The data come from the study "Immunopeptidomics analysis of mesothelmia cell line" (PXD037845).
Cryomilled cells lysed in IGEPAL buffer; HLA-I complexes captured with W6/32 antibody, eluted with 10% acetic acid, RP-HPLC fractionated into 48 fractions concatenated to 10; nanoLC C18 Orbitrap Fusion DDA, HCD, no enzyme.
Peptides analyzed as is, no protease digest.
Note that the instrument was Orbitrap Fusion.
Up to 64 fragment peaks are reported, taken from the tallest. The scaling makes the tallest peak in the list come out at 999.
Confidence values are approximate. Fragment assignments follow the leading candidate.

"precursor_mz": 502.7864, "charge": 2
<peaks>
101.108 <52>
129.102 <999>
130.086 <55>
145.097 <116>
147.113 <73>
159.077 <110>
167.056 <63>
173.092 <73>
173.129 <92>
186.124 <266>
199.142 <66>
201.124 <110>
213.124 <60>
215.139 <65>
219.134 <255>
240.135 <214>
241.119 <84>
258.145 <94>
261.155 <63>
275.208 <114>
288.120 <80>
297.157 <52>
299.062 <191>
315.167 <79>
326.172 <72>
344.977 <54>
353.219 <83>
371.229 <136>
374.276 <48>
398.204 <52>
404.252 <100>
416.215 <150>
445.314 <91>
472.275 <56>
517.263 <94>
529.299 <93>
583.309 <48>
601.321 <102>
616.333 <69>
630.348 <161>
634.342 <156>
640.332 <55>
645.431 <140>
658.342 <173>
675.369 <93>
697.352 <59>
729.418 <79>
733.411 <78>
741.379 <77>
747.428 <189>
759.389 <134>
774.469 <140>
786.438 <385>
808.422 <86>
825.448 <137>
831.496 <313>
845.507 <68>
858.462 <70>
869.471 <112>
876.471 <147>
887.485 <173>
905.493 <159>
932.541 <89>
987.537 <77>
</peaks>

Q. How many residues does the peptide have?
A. It has 9 residues.

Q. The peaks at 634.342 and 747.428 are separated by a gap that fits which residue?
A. Spacing 113.086 -> leucine or isoleucine (L/I), residue mass 113.084.

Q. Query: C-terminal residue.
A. V, that is, valine.

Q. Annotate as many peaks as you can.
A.
ion	m/z
a1	101.108
y2-H2O	201.124
y2	219.134
b2-H2O	240.135
b2-NH3	241.119
b2	258.145
int. TEG	288.120
int. EGK-H2O	297.157
int. EGK	315.167
b3-H2O	353.219
b3	371.229
y4	404.252
int. TEGK	416.215
b4	472.275
b5-H2O	583.309
b5	601.321
y6-H2O	616.333
a6	630.348
y6	634.342
b6-H2O	640.332
b6	658.342
y7-H2O	729.418
y7	747.428
b7	786.438
y8-H2O	858.462
b8-H2O	869.471
y8	876.471
b8	887.485

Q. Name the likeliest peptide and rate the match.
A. KEITEGKTV
Confidence: very high, 99%
Probably mixed in: ATGESIAVKK [z=2] - y1 147.113, b2 173.092, y2 275.208, y3 374.276, y4 445.314, y6 645.431, y7 774.469, y8 831.496, y9 932.541